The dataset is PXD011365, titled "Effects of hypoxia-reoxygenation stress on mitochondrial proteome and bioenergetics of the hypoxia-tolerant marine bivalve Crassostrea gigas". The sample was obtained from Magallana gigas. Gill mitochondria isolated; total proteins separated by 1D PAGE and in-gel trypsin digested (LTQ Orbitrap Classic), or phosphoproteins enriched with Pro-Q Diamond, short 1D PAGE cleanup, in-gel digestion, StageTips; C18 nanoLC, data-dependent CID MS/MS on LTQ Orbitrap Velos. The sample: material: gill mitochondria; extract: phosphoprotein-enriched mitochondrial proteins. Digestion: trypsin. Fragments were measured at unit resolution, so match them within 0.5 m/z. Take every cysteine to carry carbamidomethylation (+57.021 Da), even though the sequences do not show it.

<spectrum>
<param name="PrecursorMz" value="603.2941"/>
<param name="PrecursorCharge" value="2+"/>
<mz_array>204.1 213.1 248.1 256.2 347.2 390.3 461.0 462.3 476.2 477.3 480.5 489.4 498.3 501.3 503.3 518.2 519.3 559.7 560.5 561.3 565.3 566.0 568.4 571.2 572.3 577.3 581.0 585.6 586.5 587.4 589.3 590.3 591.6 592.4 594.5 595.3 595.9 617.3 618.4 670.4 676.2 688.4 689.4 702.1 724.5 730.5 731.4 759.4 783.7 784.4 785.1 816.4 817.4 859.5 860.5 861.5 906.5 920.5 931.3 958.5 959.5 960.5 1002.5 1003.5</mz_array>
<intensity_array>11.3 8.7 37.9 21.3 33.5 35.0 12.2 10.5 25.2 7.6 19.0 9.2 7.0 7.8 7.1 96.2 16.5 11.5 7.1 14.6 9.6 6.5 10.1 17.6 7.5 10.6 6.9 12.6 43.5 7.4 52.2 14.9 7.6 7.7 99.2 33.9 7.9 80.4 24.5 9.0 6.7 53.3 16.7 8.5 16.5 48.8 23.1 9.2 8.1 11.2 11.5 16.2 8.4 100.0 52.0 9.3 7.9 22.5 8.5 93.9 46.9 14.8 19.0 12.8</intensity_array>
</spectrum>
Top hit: SCVELVQDAGK, confident, 99%
Modifications: only the fixed ones | Chemical formula: C49H84N14O19S | Matched intensity: 72% | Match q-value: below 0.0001
Fragment ions: 204.1 [y2+] | 390.3 [y4+] | 518.2 [y5+] | 617.3 [y6+] | 730.5 [y7+] | 859.5 [y8+] | 958.5 [y9+] | 248.1 [b2+] | 347.2 [b3+] | 476.2 [b4+] | 589.3 [b5+] | 688.4 [b6+] | 816.4 [b7+] | 1002.5 [b9+] | 501.3 [y5-NH3+] | 571.2 [b5-H2O+] | 670.4 [b6-H2O+] | 561.3 [a5+] | 594.5 [precursor-H2O++] | 477.3 [b4+ 13C] | 519.3 [y5+ 13C] | 572.3 [b5-H2O+ 13C] | 590.3 [b5+ 13C] | 618.4 [y6+ 13C] | 689.4 [b6+ 13C] | 731.4 [y7+ 13C] | 817.4 [b7+ 13C] | 860.5 [y8+ 13C] | 959.5 [y9+ 13C] | 1003.5 [b9+ 13C]